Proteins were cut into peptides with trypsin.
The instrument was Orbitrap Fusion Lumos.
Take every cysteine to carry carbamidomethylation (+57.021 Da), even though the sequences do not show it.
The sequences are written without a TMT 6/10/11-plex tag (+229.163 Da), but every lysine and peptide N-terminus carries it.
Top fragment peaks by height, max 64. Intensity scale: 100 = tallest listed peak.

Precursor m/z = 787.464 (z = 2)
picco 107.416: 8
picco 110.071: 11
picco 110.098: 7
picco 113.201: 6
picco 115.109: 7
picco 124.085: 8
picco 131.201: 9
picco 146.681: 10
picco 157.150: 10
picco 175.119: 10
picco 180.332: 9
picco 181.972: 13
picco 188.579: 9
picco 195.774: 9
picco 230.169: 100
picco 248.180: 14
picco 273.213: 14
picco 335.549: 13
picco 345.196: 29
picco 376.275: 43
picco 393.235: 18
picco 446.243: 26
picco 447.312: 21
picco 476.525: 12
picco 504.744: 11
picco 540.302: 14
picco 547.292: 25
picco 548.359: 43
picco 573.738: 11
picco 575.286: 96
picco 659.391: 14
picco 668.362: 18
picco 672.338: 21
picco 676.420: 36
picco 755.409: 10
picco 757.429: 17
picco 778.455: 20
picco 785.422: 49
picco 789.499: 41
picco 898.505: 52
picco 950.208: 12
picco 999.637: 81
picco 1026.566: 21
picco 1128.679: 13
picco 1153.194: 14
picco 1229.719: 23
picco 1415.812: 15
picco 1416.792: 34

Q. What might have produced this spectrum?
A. DTEPLIQTAK - 0.99

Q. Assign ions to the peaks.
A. cleaved tag 230.169 | b1 345.196 | y1 376.275 | b2 446.243 | y2 447.312 | a3 547.292 | y3 548.359 | b3 575.286 | y4-NH3 659.391 | b4 672.338 | y4 676.420 | a5 757.429 | precursor-H2O++ 778.455 | b5 785.422 | y5 789.499 | b6 898.505 | y7 999.637 | b7 1026.566 | y8 1128.679 | y9 1229.719

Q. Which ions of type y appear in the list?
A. y1, y2, y3, y4, y5, y7, y8 and y9.

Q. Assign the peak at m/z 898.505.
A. m/z 898.505 is due to b6, that is, the first 6 residues (DTEPLI), charge 1+.

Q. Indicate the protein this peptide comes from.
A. T-complex protein 1 subunit epsilon (CCT5, A0ABI7YZ56), residues 161 to 170 (other genes whose proteins hold it: 1).

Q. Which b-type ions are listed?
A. b1, b2, b3, b4, b5, b6 and b7.